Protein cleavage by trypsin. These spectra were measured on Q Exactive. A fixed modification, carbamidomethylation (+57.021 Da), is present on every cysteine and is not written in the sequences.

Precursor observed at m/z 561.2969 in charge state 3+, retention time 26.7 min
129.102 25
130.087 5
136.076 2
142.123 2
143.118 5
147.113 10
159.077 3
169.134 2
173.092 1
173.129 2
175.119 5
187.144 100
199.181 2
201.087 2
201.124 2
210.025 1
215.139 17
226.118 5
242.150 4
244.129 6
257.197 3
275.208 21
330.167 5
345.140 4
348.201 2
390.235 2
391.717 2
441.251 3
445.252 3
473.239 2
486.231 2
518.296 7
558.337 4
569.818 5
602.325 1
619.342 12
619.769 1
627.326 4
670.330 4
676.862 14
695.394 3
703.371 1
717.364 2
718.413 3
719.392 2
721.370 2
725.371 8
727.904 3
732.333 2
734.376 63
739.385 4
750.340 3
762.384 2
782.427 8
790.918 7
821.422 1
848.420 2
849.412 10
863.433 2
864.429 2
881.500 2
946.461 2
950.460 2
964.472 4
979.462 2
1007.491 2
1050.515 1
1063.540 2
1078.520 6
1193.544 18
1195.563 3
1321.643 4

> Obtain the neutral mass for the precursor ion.
Applying (m/z − 1.00728) × 3 yields 1680.869 Da.

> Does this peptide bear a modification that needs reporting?
No, none to report.

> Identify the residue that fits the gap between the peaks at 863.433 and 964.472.
It works out to 101.039, which fits threonine (T) (residue mass 101.048).

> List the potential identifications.
TLDVDRYTVTGADKK (firm, 99%)

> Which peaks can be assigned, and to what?
y1-H2O	129.10
y1-NH3	130.09
imm(Y)	136.08
y1	147.11
internal-TG	159.08
internal-TV-CO	173.13
a2	187.14
internal-TV	201.12
b2	215.14
internal-DK	244.13
y2-H2O	257.20
y2	275.21
b3	330.17
internal-TGAD	345.14
y3	390.24
internal-DVDR	486.23
y5	518.30
y10^2	569.82
y6	619.34
y11^2	627.33
y12^2	676.86
y7	718.41
y13-H2O^2	725.37
y13^2	734.38
y14^2	790.92
b7	863.43
b8-H2O	946.46
b8	964.47
b9	1063.54

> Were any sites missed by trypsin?
missed=2; after R6 and K14.